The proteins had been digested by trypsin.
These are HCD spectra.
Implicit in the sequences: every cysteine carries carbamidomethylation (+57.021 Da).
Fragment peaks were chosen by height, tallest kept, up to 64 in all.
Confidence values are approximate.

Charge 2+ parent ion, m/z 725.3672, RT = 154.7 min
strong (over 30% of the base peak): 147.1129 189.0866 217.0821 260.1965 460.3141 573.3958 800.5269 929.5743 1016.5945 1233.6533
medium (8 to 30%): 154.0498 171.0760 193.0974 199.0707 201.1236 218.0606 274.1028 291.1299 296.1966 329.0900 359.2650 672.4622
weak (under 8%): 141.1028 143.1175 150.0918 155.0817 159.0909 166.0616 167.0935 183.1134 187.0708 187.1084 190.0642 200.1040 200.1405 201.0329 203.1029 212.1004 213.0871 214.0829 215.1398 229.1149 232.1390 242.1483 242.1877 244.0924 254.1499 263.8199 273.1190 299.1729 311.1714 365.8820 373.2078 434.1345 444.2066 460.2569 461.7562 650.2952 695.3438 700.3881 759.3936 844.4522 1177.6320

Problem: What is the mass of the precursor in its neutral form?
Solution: The m/z less the proton mass (1.00728), all multiplied by 2, is 1448.720 Da.

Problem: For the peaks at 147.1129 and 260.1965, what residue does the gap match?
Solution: The observed gap, 113.0836, agrees with the residue mass of leucine or isoleucine (L/I), 113.0841.

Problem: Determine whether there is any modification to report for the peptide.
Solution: Yes. Reportable: deamidation on Q2.

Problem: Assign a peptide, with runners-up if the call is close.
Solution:
* SQ(+0.98)GCSEQVLTVLK - 99%

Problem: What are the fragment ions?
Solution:
- 147.1129: y1
- 183.1134: internal TV-H2O
- 187.0708: internal Q(+0.98)G
- 189.0866: a2
- 190.0642: internal GC-CO
- 199.0707: b2-H2O
- 201.1236: internal TV
- 215.1398: internal LT
- 217.0821: b2
- 218.0606: internal GC
- 242.1877: y2-H2O
- 260.1965: y2
- 274.1028: b3
- 359.2650: y3
- 434.1345: b4
- 444.2066: internal SEQV
- 460.3141: y4
- 573.3958: y5
- 672.4622: y6
- 800.5269: y7
- 929.5743: y8
- 1016.5945: y9
- 1233.6533: y11